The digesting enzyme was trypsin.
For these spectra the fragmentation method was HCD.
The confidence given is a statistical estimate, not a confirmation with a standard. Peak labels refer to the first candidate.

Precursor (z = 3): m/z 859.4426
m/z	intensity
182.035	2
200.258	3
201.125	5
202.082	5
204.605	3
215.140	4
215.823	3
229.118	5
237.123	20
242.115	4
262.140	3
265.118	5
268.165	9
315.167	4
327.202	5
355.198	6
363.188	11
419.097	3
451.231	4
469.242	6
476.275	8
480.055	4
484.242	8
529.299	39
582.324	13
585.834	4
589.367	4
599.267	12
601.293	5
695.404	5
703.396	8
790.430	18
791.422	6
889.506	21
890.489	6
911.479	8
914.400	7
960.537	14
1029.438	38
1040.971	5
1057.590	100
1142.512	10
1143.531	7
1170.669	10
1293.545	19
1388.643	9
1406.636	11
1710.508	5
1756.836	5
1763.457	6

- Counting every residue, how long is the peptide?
  It contains 24 residues.

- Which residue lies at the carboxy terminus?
  Lysine (K)

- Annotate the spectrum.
  262.140 = y2 +DK; 363.188 = y3 +T; 476.275 = y4 +L; 703.396 = y6 +NI; 790.430 = y7 +S; 889.506 = y8 +V; 960.537 = y9 +A; 1057.590 = y10 +P; 529.299 = y10^2+; 1170.669 = y11 +I; 585.834 = y11^2+; 265.118 = b2 +TY; 1293.545 = b12; 1406.636 = b13 +I; 601.293 = b6-H2O; 237.123 = a2; 201.125 = internal SL; 202.082 = internal SN; 215.140 = internal LT; 229.118 = internal LD; 242.115 = internal PSG; 268.165 = internal PAV; 315.167 = internal SNI; 355.198 = internal PSGL; 469.242 = internal PAVSN; 484.242 = internal PSGLE; 582.324 = internal PAVSNI; 599.267 = internal PSGLED

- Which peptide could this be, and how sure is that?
  TYPSGLEDSLDDIIPAVSNILTDK
Match confidence: 0.99

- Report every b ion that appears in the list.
  b2, b12 and b13.

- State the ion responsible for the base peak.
  Peak at m/z 1057.590, assigned y10: the last 10 residues (PAVSNILTDK), charge 1+.

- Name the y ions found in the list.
  y2, y3, y4, y6, y7, y8, y9, y10 and y11.

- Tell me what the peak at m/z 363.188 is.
  m/z 363.188 corresponds to y3, i.e. the last 3 residues (TDK), charge 1+.